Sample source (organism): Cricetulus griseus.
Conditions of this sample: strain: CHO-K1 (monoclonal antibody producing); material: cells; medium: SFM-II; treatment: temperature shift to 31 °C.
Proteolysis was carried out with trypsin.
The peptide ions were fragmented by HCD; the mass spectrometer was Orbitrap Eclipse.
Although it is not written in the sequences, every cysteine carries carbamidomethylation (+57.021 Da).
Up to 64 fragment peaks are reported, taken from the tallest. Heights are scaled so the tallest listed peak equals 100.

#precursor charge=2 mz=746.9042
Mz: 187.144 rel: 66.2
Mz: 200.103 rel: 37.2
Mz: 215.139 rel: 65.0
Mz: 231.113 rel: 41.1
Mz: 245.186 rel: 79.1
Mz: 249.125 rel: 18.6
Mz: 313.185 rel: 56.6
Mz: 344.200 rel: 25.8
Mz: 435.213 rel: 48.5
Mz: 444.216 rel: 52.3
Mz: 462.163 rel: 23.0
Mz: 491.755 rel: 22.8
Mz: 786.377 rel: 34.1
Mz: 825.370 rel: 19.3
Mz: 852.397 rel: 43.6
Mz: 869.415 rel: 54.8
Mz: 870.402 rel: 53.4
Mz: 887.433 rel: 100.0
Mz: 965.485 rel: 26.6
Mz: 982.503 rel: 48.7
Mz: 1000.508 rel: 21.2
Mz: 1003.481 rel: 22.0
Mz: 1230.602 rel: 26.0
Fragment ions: 245.186 is y2, 200.103 is b2, 313.185 is b3, 786.377 is b7, 887.433 is b8, 1000.508 is b9, 869.415 is b8-18, 870.402 is b8-17, 982.503 is b9-18, 1230.602 is b11-18, 187.144 is TL-28 internal, 215.139 is TL internal, 231.113 is FT-18 internal, 249.125 is FT internal, 462.163 is DMNT internal
Call: QALIDMNTLFTLL
Confidence: 99%
Molecular formula: C68H113N15O20S
Calculated mass: 1491.8007 Da
Mass error: -4.6 ppm
Matched intensity: 74%
Bonds covered: 6 of 12
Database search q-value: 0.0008